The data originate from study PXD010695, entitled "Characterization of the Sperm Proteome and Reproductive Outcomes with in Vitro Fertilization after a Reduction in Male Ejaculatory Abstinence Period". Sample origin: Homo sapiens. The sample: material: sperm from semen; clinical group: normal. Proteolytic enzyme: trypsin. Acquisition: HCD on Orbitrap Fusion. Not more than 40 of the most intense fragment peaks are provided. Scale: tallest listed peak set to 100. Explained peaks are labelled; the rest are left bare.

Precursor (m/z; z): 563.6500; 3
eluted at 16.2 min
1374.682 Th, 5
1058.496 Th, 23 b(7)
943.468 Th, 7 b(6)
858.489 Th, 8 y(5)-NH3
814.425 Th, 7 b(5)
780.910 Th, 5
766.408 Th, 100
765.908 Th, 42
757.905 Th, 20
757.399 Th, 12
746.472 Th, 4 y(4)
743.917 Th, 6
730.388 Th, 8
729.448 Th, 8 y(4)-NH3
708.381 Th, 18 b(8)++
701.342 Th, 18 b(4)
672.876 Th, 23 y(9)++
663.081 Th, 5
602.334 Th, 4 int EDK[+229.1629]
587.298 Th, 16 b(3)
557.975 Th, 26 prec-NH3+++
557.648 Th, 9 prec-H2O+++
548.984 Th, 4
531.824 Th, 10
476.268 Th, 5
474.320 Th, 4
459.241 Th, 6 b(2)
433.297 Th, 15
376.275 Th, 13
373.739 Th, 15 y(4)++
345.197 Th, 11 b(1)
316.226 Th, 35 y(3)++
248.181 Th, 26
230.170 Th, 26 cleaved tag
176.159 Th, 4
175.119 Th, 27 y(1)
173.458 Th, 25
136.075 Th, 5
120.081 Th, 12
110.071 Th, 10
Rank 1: [+229.1629]-DNQNLEDK[+229.1629]VR (confidence 0.99)
Mods: a TMT 6/10/11-plex tag on the N-terminus and a TMT 6/10/11-plex tag on K8
Molecular formula: C65[13C]8H123N19[15N]2O24
Monoisotopic mass: 1687.9259 Da
Share of listed intensity explained: 46%
Protein: Homer protein homolog 2 (HOMER2, Q9NSB8)
Position in protein: 297-306
Order not shown by the fragments: none